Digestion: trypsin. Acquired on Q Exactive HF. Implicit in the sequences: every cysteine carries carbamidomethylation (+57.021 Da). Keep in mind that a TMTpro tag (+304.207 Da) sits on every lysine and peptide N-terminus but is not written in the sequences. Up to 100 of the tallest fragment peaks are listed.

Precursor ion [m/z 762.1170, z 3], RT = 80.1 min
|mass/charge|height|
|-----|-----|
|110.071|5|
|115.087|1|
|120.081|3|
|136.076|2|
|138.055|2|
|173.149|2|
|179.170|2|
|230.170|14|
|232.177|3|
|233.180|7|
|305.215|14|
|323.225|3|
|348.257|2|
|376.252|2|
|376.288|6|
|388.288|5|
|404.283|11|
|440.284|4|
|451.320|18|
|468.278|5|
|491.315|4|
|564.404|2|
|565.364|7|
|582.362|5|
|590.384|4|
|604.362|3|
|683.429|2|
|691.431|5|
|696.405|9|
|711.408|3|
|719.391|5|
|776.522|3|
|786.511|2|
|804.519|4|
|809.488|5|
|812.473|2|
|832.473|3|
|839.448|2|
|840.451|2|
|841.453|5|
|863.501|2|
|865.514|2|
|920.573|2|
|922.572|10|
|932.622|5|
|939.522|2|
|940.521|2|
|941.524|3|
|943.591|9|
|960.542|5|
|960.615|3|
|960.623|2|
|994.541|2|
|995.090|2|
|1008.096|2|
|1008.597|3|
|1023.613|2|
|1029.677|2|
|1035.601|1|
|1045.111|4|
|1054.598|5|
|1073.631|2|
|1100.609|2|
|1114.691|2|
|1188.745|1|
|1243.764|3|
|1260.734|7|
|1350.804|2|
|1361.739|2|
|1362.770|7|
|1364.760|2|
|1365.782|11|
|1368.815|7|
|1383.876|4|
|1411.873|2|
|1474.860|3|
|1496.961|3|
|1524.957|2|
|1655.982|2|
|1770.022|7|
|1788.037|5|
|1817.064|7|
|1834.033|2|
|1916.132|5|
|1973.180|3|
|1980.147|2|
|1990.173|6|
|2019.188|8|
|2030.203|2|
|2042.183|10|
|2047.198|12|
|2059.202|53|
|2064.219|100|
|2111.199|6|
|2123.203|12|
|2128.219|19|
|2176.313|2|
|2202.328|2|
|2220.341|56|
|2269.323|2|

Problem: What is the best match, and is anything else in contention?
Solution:
1) VSVTIRPGM(ox)TLLMNK - very high

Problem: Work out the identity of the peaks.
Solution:
cleaved tag 305.215
a1 376.288
b1 404.283
y1 451.320
b2 491.315
y2 565.364
b3 590.384
b4 691.431
y3 696.405
a5 776.522
b5-H2O 786.511
b5 804.519
y4 809.488
y5 922.572
a6 932.622
b6-NH3 943.591
b6 960.615
y6 1023.613
b8 1114.691
y9-CH4SO 1260.734
b10 1362.770
b13-CH4SO 1655.982
b14-CH4SO 1770.022
y14-CH4SO 1817.064
b14 1834.033

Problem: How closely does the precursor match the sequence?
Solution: Calc. m/z 762.1174, error -0.5 ppm.

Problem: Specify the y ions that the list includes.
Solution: y1, y2, y3, y4, y5 and y6.